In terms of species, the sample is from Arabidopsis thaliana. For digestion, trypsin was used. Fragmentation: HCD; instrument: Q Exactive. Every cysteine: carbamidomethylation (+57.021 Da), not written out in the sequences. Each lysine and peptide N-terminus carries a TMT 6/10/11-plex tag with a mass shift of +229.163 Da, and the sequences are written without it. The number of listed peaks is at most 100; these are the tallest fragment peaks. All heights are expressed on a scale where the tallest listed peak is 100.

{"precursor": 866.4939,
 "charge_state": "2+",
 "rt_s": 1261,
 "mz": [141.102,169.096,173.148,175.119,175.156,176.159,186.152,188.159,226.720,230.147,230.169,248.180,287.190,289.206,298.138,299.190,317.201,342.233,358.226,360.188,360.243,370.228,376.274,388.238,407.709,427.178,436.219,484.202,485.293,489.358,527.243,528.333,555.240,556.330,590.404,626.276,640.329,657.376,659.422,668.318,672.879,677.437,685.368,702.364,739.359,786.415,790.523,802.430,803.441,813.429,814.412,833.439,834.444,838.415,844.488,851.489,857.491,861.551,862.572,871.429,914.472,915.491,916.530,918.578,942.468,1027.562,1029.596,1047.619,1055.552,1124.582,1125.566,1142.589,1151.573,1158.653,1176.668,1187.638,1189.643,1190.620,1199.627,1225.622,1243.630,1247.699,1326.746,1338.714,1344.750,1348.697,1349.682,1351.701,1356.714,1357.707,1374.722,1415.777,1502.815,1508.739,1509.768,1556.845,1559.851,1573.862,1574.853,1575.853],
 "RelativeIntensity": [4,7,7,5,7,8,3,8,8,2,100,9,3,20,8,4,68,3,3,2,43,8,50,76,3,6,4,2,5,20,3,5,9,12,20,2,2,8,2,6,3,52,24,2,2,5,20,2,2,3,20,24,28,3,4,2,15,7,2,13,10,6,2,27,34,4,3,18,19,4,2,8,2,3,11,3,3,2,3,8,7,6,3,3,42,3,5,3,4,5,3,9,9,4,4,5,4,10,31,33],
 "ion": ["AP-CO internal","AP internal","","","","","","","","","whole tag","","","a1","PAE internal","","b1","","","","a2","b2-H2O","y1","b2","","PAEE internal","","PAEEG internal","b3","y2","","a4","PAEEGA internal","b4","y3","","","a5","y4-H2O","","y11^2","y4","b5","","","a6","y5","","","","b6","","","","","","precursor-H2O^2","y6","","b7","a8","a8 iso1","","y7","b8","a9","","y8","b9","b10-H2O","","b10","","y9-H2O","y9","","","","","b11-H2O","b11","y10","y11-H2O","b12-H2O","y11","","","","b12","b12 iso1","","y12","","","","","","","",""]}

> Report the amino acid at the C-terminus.
Lysine, i.e. K.

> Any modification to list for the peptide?
Modifications to report: none.

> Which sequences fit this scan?
SAPAEEGAISTLK
Certainty: 99%

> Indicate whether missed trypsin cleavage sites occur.
Count: 0.

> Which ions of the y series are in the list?
y1, y2, y3, y4, y5, y6, y7, y8, y9, y10, y11 and y12.